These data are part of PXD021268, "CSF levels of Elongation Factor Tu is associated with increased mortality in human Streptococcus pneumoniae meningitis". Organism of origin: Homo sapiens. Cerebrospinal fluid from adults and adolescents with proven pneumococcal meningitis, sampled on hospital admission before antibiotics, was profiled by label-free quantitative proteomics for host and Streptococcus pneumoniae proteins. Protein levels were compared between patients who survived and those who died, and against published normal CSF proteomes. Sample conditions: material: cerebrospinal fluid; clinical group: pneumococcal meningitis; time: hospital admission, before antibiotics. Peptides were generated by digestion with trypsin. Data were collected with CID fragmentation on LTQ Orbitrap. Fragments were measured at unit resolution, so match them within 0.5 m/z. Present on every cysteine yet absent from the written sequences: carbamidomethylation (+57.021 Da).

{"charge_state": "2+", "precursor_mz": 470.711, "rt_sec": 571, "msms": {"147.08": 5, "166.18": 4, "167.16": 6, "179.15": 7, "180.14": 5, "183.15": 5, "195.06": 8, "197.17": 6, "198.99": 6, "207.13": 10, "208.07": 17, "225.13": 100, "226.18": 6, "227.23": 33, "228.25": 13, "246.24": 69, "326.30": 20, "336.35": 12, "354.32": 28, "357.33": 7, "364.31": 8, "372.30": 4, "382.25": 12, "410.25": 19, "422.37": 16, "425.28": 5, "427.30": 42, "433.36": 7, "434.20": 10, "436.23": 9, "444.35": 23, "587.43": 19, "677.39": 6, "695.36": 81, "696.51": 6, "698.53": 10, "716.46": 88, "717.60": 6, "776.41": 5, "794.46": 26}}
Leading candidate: SHEDPEVK
Conf.: almost certain
Modifications: none | Molecular formula: C39H61N11O16 | Monoisotopic mass: 939.4298 Da | Share of listed intensity explained: 71% | Bonds covered: 5 of 7 | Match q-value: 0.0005 | Observed mass: 939.407 Da | Cleavage: one end was not made by the enzyme
Assigned peaks: {"147.08": "y1", "197.17": "a2", "207.13": "b2-H2O", "225.13": "b2", "246.24": "y2", "326.30": "a3", "336.35": "b3-H2O", "354.32": "b3", "357.33": "y3-H2O", "427.30": "y7++", "587.43": "y5", "677.39": "b6-H2O", "695.36": "b6", "696.51": "b6 iso1", "698.53": "y6-H2O", "716.46": "y6", "717.60": "y6 iso1", "776.41": "b7-H2O", "794.46": "b7"}